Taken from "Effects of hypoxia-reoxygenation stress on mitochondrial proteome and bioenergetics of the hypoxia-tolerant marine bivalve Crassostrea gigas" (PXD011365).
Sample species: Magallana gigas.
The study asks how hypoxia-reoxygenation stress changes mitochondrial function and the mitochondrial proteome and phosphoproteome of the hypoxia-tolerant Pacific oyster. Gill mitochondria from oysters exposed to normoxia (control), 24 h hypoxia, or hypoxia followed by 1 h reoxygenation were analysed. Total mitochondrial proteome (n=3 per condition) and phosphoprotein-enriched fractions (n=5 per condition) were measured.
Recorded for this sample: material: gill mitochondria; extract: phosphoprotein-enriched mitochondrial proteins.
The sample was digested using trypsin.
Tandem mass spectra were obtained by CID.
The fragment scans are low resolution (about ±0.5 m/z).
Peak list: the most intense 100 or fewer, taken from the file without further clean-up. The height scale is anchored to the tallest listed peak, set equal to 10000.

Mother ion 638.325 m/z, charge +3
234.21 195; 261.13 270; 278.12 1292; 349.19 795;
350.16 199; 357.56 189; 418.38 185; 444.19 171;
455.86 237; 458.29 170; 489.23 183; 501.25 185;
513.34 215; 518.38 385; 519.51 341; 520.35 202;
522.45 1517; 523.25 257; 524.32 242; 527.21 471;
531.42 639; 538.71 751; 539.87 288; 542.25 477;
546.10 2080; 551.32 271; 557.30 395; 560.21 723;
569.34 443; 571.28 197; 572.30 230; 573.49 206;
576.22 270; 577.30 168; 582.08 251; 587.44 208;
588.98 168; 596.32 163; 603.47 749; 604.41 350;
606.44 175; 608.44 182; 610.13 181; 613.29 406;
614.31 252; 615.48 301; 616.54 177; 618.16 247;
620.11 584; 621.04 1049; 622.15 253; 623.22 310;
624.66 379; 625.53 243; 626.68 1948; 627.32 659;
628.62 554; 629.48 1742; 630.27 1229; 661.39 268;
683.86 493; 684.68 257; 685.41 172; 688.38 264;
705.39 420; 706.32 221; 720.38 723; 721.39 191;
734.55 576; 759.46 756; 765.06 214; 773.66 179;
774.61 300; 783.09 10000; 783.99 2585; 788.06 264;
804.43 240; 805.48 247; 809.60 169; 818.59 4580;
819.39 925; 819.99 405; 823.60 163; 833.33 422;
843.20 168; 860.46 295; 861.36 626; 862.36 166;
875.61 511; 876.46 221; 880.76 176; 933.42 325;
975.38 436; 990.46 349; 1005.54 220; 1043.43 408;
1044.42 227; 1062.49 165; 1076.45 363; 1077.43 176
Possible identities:
1. YNAPTTQVQPVGDPNRR (prob. 99%)
Modifications: none | Molecular formula: C81H129N27O27 | Intensity explained: 36% | Cleavages seen: 2 of 16
Labelled peaks: y14++ (783.09), y15++ (818.59), y15+++ (546.10), y14+++ (522.45), b2 (278.12), b3 (349.19), b3 isotope (350.16)